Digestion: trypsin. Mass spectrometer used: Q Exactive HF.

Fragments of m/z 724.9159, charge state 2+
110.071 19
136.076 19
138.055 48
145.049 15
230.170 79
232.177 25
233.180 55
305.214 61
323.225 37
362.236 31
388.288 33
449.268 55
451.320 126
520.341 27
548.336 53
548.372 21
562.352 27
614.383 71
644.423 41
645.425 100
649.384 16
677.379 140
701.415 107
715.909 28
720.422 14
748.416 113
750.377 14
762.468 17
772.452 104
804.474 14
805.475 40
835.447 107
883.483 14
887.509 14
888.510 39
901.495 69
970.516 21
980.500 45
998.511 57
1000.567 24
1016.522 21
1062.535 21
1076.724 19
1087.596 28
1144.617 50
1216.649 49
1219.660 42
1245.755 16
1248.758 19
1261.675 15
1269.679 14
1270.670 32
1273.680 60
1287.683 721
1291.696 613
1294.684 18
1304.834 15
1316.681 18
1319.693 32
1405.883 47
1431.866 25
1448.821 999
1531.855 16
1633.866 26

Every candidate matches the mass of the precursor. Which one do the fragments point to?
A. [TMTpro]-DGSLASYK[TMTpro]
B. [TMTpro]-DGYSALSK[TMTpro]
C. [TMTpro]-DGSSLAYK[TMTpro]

A = [TMTpro]-DGSLASYK[TMTpro]. The matched b and y ions number 8 for A, 2 for B and 4 for C.

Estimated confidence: 85%
Close rivals: [TMTpro]-GDSLASYK[TMTpro], 5%
Peaks accounted for (top candidate):
1448.82 prec
677.38 b4
451.32 y1
748.42 b5
835.45 b6
701.42 y3
772.45 y4
614.38 y2
305.21 whole tag
998.51 b7
449.27 a2
980.50 b7-H2O
715.91 prec-H2O²⁺
970.52 a7
136.08 Y immonium
649.38 a4
720.42 a5